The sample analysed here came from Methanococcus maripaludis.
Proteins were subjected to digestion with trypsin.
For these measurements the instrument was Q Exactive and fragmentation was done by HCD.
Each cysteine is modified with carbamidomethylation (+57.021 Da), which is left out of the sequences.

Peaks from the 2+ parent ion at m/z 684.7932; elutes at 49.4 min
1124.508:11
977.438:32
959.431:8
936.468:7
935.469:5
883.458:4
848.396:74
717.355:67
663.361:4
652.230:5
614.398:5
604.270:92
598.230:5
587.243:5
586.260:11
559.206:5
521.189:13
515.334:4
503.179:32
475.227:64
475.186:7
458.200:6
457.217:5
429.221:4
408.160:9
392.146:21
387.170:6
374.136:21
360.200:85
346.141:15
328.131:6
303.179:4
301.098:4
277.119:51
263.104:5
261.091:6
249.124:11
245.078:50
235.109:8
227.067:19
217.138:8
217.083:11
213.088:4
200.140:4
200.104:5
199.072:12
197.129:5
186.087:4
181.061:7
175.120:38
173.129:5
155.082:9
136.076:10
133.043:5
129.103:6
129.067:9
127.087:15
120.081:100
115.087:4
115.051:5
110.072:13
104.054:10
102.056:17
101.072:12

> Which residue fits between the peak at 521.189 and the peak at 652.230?
Observed difference: 131.041. Matching residue: methionine (M). Residue mass: 131.040.

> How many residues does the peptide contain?
A total of 11 residues.

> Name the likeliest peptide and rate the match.
EDFEMIEN[Deamidated]GQR (prob. 99%)

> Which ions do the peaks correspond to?
y1 +R = 175.12; y2 +Q = 303.18; y3 +G = 360.20; y4 +N[Deamidated] = 475.23; y5 +E = 604.27; y6 +I = 717.36; y7 +M = 848.40; y8 +E = 977.44; y9 +F = 1124.51; b2 +ED = 245.08; b3 +F = 392.15; b4 +E = 521.19; b5 +M = 652.23; y4-H2O = 457.22; y4-NH3 = 458.20; y5-H2O = 586.26; y5-NH3 = 587.24; y8-H2O = 959.43; b2-H2O = 227.07; b3-H2O = 374.14; b4-H2O = 503.18; a1 = 102.06; a2 = 217.08; int(GQ) = 186.09; int(DF-CO) = 235.11; int(FE-CO) = 249.12; int(EM) = 261.09; int(DF) = 263.10; int(FE) = 277.12; int(FEM) = 408.16; imm. Q = 101.07; imm. M = 104.05; imm. F = 120.08

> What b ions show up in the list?
b2, b3, b4 and b5.

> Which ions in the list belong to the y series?
y1, y2, y3, y4, y5, y6, y7, y8 and y9.

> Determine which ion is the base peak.
The ion imm. F accounts for m/z 120.081: the immonium ion of phenylalanine.

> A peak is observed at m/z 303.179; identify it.
m/z 303.179 is labelled y2, which refers to the last 2 residues (QR), charge 1+.